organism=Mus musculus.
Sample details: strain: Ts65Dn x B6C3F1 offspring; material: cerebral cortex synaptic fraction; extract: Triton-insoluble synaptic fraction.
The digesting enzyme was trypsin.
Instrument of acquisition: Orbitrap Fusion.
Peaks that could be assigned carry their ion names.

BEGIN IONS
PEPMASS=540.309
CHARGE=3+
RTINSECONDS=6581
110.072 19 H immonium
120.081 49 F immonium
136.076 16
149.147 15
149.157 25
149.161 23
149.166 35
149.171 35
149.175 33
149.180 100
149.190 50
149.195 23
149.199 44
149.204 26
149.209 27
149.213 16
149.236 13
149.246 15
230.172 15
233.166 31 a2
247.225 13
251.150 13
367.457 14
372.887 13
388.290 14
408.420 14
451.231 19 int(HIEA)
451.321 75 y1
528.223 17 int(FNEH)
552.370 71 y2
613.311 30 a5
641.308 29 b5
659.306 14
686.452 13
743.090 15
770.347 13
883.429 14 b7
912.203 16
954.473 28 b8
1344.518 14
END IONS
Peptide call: LFNEHIEALTK(tmtpro) 99%
Formula: C68[13C]7H120N16[15N]2O21
Calculated monoisotopic mass: 1617.9051 Da
Share of listed intensity explained: 36%
Cleavages seen: 5 of 10
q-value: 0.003
From protein: Transcription elongation regulator 1 (Tcerg1, Q8CGF7)
Protein positions: 947-957
Order not shown by the fragments: L1-H5, I6-E7